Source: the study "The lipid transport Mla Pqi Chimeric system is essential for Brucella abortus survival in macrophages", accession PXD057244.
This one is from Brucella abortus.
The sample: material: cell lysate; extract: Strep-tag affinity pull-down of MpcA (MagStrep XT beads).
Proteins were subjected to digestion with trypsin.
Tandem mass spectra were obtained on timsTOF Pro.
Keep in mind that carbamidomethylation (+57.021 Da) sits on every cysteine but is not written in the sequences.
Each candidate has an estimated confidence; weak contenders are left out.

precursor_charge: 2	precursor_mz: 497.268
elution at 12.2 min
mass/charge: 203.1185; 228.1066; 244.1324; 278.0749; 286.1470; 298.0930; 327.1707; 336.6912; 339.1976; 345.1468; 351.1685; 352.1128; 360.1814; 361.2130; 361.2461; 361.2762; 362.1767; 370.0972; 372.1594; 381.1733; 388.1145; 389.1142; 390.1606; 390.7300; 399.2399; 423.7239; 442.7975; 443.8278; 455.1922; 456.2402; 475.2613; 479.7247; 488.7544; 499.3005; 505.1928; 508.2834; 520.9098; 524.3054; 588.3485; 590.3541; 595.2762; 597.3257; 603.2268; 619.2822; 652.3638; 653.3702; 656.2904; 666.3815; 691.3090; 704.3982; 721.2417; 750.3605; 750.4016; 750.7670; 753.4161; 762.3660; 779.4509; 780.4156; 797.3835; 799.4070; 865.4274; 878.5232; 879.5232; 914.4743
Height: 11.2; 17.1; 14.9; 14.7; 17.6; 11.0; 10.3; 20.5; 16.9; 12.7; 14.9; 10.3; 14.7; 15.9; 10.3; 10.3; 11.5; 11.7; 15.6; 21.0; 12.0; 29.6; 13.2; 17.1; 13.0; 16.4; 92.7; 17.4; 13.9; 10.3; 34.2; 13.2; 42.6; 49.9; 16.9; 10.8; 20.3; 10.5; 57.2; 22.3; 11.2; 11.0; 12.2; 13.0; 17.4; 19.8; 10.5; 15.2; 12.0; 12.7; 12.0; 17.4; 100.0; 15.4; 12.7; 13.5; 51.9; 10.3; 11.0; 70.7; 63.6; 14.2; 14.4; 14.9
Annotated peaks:
y3: 361.2461
y4: 524.3054
y6: 750.4016
y7: 865.4274
b2: 244.1324
prec-NH3++: 488.7544
ID: KDPEYLTK
Confidence: probable, 95%
Formula: C45H72N10O15
Calculated mass: 992.5179 Da
Explained intensity: 18%
Backbone bonds with an ion: 4 of 7
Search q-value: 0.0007
Protein match: Peptidoglycan-binding protein, hypothetical (BruAb1_0779, Q57DY7)
Residues: 270-277
Neutral mass: 992.521 Da